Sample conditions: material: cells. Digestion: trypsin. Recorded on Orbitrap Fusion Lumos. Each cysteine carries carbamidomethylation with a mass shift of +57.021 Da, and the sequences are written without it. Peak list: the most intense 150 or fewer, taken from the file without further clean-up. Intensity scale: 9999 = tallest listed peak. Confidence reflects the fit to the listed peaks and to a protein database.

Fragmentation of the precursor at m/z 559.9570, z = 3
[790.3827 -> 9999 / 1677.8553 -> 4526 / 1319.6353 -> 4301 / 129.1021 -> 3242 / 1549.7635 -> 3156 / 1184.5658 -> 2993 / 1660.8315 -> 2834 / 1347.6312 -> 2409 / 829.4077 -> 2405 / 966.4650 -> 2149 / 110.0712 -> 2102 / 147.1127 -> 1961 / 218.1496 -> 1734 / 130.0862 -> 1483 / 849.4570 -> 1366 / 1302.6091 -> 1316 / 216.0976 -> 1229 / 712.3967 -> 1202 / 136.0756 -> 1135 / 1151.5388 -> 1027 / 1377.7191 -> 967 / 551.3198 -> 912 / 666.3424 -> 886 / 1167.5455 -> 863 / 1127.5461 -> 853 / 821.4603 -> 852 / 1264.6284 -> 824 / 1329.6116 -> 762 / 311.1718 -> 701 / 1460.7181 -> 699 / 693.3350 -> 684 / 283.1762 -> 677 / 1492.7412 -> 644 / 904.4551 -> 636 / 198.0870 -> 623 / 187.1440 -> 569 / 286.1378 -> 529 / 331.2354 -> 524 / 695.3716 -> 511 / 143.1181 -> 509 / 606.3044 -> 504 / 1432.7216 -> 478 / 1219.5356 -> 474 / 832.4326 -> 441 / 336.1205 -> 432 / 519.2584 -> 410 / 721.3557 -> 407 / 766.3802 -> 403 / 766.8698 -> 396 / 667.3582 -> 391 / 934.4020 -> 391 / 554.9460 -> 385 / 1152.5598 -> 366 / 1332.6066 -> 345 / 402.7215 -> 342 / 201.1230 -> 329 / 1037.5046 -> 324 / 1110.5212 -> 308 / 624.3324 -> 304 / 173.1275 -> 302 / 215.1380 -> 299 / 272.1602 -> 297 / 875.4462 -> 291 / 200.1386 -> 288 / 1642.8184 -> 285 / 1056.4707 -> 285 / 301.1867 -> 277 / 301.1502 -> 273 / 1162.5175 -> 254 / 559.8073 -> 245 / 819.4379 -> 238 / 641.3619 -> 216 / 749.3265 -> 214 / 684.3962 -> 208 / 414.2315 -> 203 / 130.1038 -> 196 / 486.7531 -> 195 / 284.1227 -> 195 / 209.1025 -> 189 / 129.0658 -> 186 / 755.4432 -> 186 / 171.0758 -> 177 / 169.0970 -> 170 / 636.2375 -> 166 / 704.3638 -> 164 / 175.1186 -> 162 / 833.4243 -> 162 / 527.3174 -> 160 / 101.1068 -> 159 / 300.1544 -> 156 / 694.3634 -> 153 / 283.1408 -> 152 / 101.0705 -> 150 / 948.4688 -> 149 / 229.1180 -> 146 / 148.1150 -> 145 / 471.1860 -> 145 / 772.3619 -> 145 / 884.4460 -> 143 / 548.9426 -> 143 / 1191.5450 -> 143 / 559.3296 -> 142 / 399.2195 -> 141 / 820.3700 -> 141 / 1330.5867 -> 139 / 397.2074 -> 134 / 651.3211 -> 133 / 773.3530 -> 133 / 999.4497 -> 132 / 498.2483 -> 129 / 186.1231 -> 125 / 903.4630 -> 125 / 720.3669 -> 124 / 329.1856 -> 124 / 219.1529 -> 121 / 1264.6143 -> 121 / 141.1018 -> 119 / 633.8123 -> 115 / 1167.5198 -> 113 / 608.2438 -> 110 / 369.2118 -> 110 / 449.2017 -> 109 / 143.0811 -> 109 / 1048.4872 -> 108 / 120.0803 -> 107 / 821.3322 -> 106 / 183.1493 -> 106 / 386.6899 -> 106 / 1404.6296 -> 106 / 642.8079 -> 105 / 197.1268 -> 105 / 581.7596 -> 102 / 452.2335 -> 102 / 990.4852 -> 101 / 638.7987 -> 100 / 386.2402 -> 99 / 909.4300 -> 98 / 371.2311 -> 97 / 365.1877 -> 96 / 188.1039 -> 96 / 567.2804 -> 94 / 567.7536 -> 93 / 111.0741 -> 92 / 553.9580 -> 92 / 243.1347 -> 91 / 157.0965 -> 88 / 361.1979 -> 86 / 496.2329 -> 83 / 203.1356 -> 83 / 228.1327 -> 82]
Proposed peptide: KGDLLNAHYDGYLAK (0.99)
Modified residues: none
Molecular formula: C76H116N20O23
Theoretical neutral mass: 1676.8522 Da
Error: -1.8 ppm
Intensity explained: 62%
Bond coverage: 14 of 14
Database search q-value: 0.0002
Neutral mass: 1676.849 Da
Annotation:
a1: 101.11
imm. H: 110.07
imm. H isotope: 111.07
y1-H2O: 129.10
y1-NH3: 130.09
y1-H2O isotope: 130.10
imm. Y: 136.08
y1: 147.11
y1 isotope: 148.12
b2-NH3: 169.10
b2: 186.12
y2-H2O: 200.14
y2-NH3: 201.12
int AH: 209.10
y2: 218.15
y2 isotope: 219.15
int LN: 228.13
int DL: 229.12
b3-H2O: 283.14
b3-NH3: 284.12
int GDL: 286.14
b3: 301.15
y3: 331.24
int YDG: 336.12
a4: 386.24
b4-NH3: 397.21
b4: 414.23
int DGYL: 449.20
b9-NH3++: 498.25
y9++: 519.26
b5: 527.32
y5: 551.32
prec-H2O+++: 553.96
b6-NH3: 624.33
b6: 641.36
y6: 666.34
b7-NH3: 695.37
b7: 712.40
b14++: 766.38
y14-NH3++: 766.87
a8: 821.46
y7: 829.41
b8-NH3: 832.43
b8: 849.46
y8: 966.47
y9: 1037.50
b10-NH3: 1110.52
b10: 1127.55
y10: 1151.54
b11-NH3: 1167.55
b11: 1184.57
y11: 1264.63
a12: 1319.64
b12-H2O: 1329.61
b12: 1347.63
y12: 1377.72
a13: 1432.72
b13: 1460.72
y13: 1492.74
y14: 1549.76
prec: 1677.86
Looks chimeric with: GASLPSSASWR (2+), giving b2 129.07, y1 175.12, b3 216.10, y2 361.20, y6 693.34, y7 790.38, y8 903.46